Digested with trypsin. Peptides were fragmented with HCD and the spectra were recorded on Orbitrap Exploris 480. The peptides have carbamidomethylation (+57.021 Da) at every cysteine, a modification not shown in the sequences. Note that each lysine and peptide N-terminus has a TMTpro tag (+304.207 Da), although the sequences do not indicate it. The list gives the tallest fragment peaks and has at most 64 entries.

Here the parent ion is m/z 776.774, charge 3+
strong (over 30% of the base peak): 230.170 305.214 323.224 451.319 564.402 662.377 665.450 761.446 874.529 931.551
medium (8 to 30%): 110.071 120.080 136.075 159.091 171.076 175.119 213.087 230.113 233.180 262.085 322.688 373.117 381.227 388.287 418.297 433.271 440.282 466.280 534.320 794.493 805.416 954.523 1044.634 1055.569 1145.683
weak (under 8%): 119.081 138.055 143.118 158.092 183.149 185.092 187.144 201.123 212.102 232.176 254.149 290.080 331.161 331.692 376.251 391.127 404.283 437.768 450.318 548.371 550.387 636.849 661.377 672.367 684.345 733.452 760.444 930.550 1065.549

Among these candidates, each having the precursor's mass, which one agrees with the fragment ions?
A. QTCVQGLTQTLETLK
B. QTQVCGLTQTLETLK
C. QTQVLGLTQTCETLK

Choice C (QTQVLGLTQTCETLK). Ion matches (b and y): 6 for A, 8 for B and 14 for C.

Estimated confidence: 99%
Peaks accounted for:
ion	m/z
y1	451.319
y2	564.402
y3	665.450
y4	794.493
y5	954.523
y6	1055.569
b1	433.271
b2	534.320
b3	662.377
b4	761.446
b5	874.529
b6	931.551
b7	1044.634
b8	1145.683
a4	733.452
int TQ-H2O	212.102
int TQ	230.113
int TC	262.085
int CE	290.080
int TQT	331.161
int TCE-H2O	373.117
int TCE	391.127
cleaved tag	305.214